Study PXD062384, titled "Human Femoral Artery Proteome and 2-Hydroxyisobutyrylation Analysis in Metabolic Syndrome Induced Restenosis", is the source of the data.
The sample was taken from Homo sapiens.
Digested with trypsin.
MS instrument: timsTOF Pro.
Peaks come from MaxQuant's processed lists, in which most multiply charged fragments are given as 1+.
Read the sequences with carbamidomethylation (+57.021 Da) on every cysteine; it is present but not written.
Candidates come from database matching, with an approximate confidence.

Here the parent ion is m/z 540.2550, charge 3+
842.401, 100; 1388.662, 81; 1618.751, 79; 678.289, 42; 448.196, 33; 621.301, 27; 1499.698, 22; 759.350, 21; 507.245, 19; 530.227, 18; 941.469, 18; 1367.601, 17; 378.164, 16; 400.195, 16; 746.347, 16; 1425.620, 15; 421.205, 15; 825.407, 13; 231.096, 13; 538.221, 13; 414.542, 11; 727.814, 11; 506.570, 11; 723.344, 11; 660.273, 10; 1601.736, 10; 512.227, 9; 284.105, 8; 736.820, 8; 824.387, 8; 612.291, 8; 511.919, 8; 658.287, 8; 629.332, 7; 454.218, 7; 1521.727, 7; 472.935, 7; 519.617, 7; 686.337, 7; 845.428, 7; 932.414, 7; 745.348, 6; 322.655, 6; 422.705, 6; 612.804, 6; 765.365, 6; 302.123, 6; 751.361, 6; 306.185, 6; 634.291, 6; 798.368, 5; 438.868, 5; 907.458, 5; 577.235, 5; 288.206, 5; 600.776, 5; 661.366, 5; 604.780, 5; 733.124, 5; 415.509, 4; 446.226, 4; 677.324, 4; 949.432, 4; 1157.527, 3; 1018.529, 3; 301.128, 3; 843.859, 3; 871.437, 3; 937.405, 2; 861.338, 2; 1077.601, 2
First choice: TEFYHVPTHSDASK (0.99)
Modifications: none | Formula: C72H103N19O24 | Error: +0.5 ppm | Cleavages seen: 9 of 13 | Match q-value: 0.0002 | Protein match: PDZ and LIM domain protein 5 (PDLIM5, Q96HC4) | Residues: 248-261 | Organism: Homo sapiens | Neutral mass: 1617.743 Da
Assigned peaks:
b_2 231.10
int. YH 301.13
y_6++ 322.66
b_3 378.16
int. YHV 400.20
int. FYH 448.20
y_13+++ 506.57
y_5 507.25
y_11-H2O++ 612.29
y_11++ 621.30
b_5-H2O 660.27
b_5 678.29
b_13-H2O++ 727.81
b_13++ 736.82
y_7 745.35
y_13++ 759.35
y_8-H2O 824.39
y_8 842.40
y_9 941.47
b_12-H2O 1367.60
y_12 1388.66
y_13-H2O 1499.70
p 1618.75